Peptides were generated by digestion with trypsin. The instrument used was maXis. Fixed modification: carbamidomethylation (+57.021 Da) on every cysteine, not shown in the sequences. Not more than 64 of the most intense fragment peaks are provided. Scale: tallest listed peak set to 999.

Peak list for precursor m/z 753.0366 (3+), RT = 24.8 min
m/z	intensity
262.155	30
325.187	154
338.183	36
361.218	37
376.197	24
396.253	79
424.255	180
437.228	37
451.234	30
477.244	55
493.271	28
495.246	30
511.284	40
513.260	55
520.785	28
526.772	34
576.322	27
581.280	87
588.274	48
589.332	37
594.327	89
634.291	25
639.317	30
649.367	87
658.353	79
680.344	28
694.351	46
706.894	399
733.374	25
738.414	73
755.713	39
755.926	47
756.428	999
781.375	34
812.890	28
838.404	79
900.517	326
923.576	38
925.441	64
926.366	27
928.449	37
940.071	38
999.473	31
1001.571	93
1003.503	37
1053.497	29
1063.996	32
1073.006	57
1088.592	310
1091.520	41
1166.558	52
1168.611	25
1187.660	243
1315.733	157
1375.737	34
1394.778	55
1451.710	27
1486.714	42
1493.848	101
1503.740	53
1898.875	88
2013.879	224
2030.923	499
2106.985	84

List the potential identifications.
LIDQYGTHYLQSGSLGGEYR [99%]

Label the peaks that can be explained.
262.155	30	?
325.187	154	?
338.183	36	y2
361.218	37	?
376.197	24	?
396.253	79	?
424.255	180	?
437.228	37	?
451.234	30	?
477.244	55	?
493.271	28	?
495.246	30	?
511.284	40	?
513.260	55	?
520.785	28	?
526.772	34	?
576.322	27	?
581.280	87	?
588.274	48	?
589.332	37	?
594.327	89	?
634.291	25	?
639.317	30	?
649.367	87	?
658.353	79	?
680.344	28	?
694.351	46	y6
706.894	399	?
733.374	25	?
738.414	73	?
755.713	39	?
755.926	47	?
756.428	999	?
781.375	34	y7
812.890	28	y15 2+
838.404	79	y8
900.517	326	?
923.576	38	?
925.441	64	y9
926.366	27	?
928.449	37	b8
940.071	38	?
999.473	31	?
1001.571	93	?
1003.503	37	?
1053.497	29	y10
1063.996	32	y19-NH3 2+
1073.006	57	?
1088.592	310	?
1091.520	41	b9
1166.558	52	?
1168.611	25	?
1187.660	243	?
1315.733	157	?
1375.737	34	?
1394.778	55	?
1451.710	27	?
1486.714	42	?
1493.848	101	?
1503.740	53	?
1898.875	88	y17-NH3
2013.879	224	y18-NH3
2030.923	499	y18
2106.985	84	?

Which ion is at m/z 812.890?
Peak at m/z 812.890, assigned y15 2+: the last 15 residues (GTHYLQSGSLGGEYR), charge 2+.

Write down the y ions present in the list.
y2, y6, y7, y8, y9, y10, y15 and y18.